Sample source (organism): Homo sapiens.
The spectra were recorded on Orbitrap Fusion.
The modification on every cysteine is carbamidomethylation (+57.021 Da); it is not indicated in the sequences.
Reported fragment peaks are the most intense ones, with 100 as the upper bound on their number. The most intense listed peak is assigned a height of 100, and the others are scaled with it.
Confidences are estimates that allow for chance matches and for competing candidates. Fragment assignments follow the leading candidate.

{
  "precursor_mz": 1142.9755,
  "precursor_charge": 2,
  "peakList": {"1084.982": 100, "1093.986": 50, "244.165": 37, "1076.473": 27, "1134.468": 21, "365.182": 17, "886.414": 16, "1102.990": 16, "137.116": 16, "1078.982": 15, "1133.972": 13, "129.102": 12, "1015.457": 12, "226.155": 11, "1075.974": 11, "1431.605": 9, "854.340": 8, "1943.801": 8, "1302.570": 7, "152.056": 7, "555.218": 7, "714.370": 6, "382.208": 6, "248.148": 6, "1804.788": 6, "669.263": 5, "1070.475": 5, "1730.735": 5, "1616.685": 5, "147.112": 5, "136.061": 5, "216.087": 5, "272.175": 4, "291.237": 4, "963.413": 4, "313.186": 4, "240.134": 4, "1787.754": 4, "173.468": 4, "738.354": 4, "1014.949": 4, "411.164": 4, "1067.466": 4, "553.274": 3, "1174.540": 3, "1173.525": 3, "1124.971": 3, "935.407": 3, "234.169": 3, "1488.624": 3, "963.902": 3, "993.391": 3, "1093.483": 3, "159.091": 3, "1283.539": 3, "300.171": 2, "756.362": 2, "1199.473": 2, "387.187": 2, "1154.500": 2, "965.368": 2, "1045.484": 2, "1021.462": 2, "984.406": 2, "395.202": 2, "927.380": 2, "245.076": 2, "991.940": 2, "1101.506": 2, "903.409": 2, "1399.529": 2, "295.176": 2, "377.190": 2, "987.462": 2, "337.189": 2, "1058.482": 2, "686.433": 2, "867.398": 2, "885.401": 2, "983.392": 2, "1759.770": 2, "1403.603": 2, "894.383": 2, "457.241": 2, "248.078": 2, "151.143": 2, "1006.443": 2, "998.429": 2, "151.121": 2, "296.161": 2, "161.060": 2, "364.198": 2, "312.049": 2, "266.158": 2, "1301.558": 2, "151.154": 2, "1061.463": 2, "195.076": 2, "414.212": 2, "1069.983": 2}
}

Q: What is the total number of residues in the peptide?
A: 21 residues long.

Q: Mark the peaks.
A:
- y1-H2O, 129.102
- y1, 147.112
- immonium W, 159.091
- y2-H2O, 226.155
- y2, 244.165
- int. DE, 245.076
- a2, 272.175
- b2, 300.171
- y3-H3PO4, 313.186
- y3, 411.164
- b3, 414.212
- y5-H3PO4, 457.241
- y5, 555.218
- y6, 669.263
- b6, 714.370
- y8-H3PO4, 756.362
- y8, 854.340
- y9-H3PO4, 885.401
- b8, 886.414
- b17^2+, 894.383
- y18-H2O^2+, 927.380
- y9-H2O, 965.368
- y9, 983.392
- a9, 987.462
- y19^2+, 993.391
- b9-NH3, 998.429
- b9, 1015.457
- precursor-H3PO4^2+, 1093.986
- precursor-H2O^2+, 1133.972
- precursor-NH3^2+, 1134.468
- b11, 1173.525
- b11 M+1, 1174.540
- y11, 1199.473
- y13-H3PO4, 1301.558
- b12, 1302.570
- y13, 1399.529
- a13, 1403.603
- b13, 1431.605
- b14, 1488.624
- b15, 1616.685
- b16, 1730.735
- a17, 1759.770
- b17, 1787.754
- b19-H3PO4, 1943.801

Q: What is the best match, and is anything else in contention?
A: WLNSGRGDEASEEGQNGSS[+79.9663]PK - 98%

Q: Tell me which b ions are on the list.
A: b2, b3, b6, b8, b9, b11, b12, b13, b14, b15, b16 and b17.